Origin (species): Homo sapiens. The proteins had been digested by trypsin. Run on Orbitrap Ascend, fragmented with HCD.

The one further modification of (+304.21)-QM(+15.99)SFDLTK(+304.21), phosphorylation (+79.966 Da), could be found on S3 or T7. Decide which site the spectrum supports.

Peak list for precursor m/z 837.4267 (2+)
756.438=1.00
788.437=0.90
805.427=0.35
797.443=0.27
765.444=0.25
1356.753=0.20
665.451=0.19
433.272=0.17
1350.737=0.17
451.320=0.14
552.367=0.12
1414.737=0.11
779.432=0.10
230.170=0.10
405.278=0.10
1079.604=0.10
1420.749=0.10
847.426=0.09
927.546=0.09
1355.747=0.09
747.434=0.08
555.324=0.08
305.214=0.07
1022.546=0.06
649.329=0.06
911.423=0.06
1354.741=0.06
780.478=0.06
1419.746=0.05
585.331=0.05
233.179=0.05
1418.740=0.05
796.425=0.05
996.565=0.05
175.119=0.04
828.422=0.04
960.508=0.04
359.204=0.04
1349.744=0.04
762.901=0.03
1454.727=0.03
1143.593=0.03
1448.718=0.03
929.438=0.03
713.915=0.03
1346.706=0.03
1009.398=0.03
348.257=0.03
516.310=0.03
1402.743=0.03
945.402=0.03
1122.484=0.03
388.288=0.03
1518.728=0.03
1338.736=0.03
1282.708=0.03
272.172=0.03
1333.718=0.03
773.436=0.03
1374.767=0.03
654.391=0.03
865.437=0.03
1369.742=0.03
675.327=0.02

So it is S3: (+304.21)-QM(+15.99)S(+79.97)FDLTK(+304.21). The ion evidence from y(2) at 552.367, y(3) at 665.451 and y(5) at 927.546 matches a modified S3 and not a modification on T7.

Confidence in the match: confident, 99%
Peak annotations:
305.214  tag ion
405.278  a(1)
433.272  b(1)
451.320  y(1)
516.310  b(2)-CH4SO
552.367  y(2)
649.329  b(3)-H3PO4
665.451  y(3)
780.478  y(4)
788.437  precursor-H3PO4++
805.427  precursor-CH4SO++
828.422  precursor-H2O++
911.423  b(5)-H3PO4
927.546  y(5)
945.402  b(5)-CH4SO
996.565  y(6)-H3PO4
1009.398  b(5)
1122.484  b(6)
1143.593  y(7)-H3PO4